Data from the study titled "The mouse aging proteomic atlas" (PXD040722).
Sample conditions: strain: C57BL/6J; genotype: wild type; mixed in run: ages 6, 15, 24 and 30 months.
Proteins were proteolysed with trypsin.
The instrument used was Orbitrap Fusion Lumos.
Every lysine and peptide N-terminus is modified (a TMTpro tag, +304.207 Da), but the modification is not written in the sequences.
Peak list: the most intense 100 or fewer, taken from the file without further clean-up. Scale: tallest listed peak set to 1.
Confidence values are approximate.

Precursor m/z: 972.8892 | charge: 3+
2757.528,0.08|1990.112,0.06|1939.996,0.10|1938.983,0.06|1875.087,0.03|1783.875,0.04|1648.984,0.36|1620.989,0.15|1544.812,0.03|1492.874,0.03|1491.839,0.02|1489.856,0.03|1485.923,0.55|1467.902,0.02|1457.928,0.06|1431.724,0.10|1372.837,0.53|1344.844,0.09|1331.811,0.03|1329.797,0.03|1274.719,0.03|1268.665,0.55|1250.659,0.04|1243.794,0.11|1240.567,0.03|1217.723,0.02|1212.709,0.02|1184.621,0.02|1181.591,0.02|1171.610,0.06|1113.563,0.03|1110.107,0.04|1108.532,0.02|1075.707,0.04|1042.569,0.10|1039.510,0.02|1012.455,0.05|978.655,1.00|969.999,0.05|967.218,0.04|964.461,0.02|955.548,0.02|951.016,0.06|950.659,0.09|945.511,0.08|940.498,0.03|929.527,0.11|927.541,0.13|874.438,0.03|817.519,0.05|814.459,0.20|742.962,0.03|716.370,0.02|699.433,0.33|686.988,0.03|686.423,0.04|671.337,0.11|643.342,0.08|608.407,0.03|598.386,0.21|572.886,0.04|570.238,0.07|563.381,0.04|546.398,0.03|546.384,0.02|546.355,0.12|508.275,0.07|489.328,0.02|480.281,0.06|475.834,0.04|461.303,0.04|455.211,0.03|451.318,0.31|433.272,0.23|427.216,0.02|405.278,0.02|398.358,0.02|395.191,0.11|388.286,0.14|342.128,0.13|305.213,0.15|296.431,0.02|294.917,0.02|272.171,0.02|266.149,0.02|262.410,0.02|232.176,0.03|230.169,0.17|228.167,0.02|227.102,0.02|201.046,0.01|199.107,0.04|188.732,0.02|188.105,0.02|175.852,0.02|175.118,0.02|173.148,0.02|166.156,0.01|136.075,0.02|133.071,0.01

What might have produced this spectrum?
QLKPPAELYPEDIN[Deamidated]TFK (99%)

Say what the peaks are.
y1 (451.318), y2 (598.386), y3 (699.433), y4 (814.459), y5 (927.541), y6 (1042.569), y7 (1171.610), y8 (1268.665), y9 (1431.724), y9++ (716.370), y10 (1544.812), y14 (1938.983), y14++ (969.999), b1 (433.272), b2 (546.355), b3 (978.655), b4 (1075.707), b6 (1243.794), b7 (1372.837), b8 (1485.923), b9 (1648.984), b11 (1875.087), b12 (1990.112), y8-H2O (1250.659), b8-H2O (1467.902), b11-NH3++ (929.527), a1 (405.278), a3 (950.659), a7 (1344.844), a8 (1457.928), a9 (1620.989), precursor-NH3+++ (967.218), internal-PE-CO (199.107), internal-PE (227.102), internal-PPA (266.149), internal-PED (342.128), internal-PPAE (395.191), internal-PEDI (455.211), internal-PPAEL (508.275), internal-PEDIN[Deamidated] (570.238), internal-PPAELY (671.337), immonium Y (136.075), whole tag (305.213), y14 M+1 (1939.996)

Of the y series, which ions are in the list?
y1, y2, y3, y4, y5, y6, y7, y8, y9, y10 and y14.

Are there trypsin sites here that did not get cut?
None were missed.

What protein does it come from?
MICOS complex subunit Mic60 (Immt, Q8CAQ8), residues 672 to 688.